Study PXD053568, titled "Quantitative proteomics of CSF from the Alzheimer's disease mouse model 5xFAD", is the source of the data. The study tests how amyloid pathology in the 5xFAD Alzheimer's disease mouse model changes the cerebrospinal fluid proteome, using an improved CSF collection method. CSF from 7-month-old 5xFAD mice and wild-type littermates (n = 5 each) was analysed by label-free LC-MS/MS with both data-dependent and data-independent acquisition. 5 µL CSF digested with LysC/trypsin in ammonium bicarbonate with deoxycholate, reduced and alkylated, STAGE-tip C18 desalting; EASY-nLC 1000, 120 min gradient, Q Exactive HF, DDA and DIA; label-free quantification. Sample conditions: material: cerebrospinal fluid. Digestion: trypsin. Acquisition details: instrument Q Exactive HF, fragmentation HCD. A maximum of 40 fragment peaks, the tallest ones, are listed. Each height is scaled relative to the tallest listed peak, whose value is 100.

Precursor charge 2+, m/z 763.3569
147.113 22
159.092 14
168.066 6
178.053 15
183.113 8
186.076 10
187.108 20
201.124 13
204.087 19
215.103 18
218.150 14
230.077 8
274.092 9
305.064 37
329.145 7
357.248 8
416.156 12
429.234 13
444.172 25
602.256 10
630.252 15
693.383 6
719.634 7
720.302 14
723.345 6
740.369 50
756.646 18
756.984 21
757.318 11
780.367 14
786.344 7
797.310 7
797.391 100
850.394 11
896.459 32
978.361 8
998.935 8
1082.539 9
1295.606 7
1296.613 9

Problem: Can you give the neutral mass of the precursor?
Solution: Neutral mass: 1524.699 Da; formula: (m/z − 1.00728) × 2.

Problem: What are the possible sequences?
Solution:
1) DVNDWVGPPNNNGK [0.99]

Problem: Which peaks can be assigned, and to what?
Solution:
ion	m/z
y1	147.11
y7	740.37
y8	797.39
y9	896.46
y10	1082.54
b2	215.10
b3	329.15
b4	444.17
b5	630.25
b7	786.34
y7-NH3	723.35
y8-NH3	780.37
a2	187.11
a5	602.26
internal-ND	230.08
internal-NDW	416.16
Imm-W	159.09

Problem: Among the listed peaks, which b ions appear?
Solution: b2, b3, b4, b5 and b7.

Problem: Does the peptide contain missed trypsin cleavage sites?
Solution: Count: 0.

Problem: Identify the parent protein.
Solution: Alpha-amylase 1 (Amy1, P00687), residues 368 to 381.

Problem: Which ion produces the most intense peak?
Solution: m/z 797.391 corresponds to y8, i.e. the last 8 residues (GPPNNNGK), charge 1+.